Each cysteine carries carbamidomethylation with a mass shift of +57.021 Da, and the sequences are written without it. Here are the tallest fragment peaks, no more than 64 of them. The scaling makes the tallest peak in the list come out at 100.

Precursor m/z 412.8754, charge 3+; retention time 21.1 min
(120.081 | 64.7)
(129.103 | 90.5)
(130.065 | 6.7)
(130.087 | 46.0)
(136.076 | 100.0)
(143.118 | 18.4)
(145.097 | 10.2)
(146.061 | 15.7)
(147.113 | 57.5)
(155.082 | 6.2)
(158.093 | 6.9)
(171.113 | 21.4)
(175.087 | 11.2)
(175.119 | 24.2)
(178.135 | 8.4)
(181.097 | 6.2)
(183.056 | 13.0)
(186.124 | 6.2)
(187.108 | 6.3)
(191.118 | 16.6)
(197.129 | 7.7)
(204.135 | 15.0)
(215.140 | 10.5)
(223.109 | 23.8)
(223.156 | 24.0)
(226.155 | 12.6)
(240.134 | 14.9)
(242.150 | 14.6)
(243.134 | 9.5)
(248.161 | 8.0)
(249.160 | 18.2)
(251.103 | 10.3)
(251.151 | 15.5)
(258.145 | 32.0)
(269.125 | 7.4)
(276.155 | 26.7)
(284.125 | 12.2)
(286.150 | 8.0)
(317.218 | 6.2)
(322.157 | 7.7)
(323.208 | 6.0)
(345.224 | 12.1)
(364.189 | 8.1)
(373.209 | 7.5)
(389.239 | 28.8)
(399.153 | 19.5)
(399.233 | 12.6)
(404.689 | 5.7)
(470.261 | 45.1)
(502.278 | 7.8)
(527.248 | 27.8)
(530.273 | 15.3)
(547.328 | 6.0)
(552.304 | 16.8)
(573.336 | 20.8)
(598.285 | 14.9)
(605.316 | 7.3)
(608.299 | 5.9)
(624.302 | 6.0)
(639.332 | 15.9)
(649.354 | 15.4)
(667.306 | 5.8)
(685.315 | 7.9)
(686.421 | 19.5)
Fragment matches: 147.11 -> y1 +K, 276.16 -> y2 +E, 389.24 -> y3 +L, 552.30 -> y4 +Y, 639.33 -> y5 +S, 226.16 -> b2 +KP, 527.25 -> b5 +GED, 598.29 -> b6 +A, 685.32 -> b7 +S, 129.10 -> y1-H2O, 130.09 -> y1-NH3, 258.15 -> y2-H2O, 404.69 -> y7-NH3^2, 667.31 -> b7-H2O, 284.13 -> int. PGE, 364.19 -> int. SYL, 399.15 -> int. PGED, 136.08 -> immonium Y
Match: KPGEDASYLEK
Assignment confidence: 0.99
Precursor mass error: +0.8 ppm; Cleavages seen: 7 of 10; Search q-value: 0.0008; Residues the ladder does not order: K1-P2, G3-D5

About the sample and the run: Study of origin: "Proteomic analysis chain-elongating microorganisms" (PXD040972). The proteins had been digested by trypsin. Instrument: Q Exactive (fragmentation by HCD).